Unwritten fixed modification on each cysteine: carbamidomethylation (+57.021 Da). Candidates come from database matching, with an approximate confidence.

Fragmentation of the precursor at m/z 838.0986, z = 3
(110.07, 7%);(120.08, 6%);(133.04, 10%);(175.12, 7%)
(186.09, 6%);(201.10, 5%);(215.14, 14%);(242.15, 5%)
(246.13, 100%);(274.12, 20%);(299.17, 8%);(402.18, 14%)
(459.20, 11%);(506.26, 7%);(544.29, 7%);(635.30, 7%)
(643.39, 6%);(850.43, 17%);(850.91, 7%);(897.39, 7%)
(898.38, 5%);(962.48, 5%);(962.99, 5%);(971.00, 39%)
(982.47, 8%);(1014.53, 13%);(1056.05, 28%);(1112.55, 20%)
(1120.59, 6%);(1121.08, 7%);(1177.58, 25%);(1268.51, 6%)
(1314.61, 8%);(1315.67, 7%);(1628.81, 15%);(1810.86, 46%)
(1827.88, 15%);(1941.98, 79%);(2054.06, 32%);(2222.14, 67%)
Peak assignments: 110.07 is imm H, 133.04 is a1, 175.12 is y1, 186.09 is int. QG, 242.15 is int. IQ, 246.13 is a2, 274.12 is b2, 299.17 is int. IQG, 402.18 is b3, 459.20 is b4, 643.39 is y5, 850.43 is y14++, 962.48 is y16-NH3++, 971.00 is y16++, 1014.53 is y8, 1056.05 is y18++, 1177.58 is y9, 1628.81 is y13, 1810.86 is y15-NH3, 1827.88 is y15, 2054.06 is y17, 2222.14 is y19-NH3
Likeliest peptide: CIQGILQASNLHYNQENQILR
Chance of being right: 0.99
Not ruled out: none close
Modified residues: only the fixed ones
Calculated monoisotopic mass: 2511.2652 Da
Error: +3.5 ppm
Cleavages seen: 11 of 20
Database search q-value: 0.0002
Protein's organism: Drosophila melanogaster
Observed mass: 2511.274 Da
Residues the ladder does not order: C1-I2, S9-H12, N14-E16, N17-L20

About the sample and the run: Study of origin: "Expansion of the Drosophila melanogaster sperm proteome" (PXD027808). Organism of origin: Drosophila melanogaster. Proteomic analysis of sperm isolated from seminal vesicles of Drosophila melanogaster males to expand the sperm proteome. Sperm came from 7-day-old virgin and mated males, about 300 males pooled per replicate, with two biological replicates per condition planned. Proteins were proteolysed with trypsin. Source instrument: Q Exactive.